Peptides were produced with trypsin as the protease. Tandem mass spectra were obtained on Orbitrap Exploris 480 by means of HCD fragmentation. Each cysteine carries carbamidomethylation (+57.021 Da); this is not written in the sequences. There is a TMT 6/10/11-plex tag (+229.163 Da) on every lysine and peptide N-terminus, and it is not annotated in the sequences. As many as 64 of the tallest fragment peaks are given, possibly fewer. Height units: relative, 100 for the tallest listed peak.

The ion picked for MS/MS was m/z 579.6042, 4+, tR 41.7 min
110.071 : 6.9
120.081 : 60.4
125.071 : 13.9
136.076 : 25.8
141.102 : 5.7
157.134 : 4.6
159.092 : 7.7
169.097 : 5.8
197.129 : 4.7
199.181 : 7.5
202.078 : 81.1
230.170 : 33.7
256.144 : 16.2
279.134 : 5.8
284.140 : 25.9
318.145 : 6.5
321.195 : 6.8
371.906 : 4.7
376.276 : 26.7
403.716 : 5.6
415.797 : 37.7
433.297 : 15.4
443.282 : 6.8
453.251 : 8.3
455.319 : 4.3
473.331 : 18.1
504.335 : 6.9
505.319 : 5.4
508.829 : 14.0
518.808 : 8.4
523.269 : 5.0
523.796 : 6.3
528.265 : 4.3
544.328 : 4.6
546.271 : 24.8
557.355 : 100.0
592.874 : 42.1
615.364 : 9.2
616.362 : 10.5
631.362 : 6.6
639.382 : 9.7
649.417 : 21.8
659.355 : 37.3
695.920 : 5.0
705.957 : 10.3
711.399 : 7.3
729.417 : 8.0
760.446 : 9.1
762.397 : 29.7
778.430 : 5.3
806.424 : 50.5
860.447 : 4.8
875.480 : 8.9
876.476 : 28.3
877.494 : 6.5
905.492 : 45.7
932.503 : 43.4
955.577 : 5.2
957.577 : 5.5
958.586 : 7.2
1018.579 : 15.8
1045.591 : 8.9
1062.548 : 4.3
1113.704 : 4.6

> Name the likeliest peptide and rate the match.
DNSIFVLIAPADKPK
How sure: confident

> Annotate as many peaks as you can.
| m/z | ion |
|---|---|
| 376.276 | y1 |
| 473.331 | y2 |
| 415.797 | y3(2+) |
| 508.829 | y5(2+) |
| 1113.704 | y6 |
| 557.355 | y6(2+) |
| 371.906 | y6(3+) |
| 592.874 | y7(2+) |
| 649.417 | y8(2+) |
| 705.957 | y9(2+) |
| 546.271 | b3 |
| 659.355 | b4 |
| 806.424 | b5 |
| 905.492 | b6 |
| 1018.579 | b7 |
| 455.319 | y2-H2O |
| 528.265 | b3-H2O |
| 631.362 | a4 |
| 778.430 | a5 |
| 877.494 | a6 |
| 141.102 | int(AP-CO) |
| 169.097 | int(AP) |
| 544.328 | int(ADK) |
| 120.081 | F immonium |
| 230.170 | intact tag |

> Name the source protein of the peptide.
Beta-lactamase (EG352_15840, A0AAD0YYF0, Chryseobacterium indologenes), residues 555 to 569; it is shared, with other genes numbering 3.

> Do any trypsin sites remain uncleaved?
No missed cleavages.

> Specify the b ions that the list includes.
b3, b4, b5, b6 and b7.

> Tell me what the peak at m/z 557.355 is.
m/z 557.355 = y6(2+); the last 6 residues (PADKPK), charge 2+.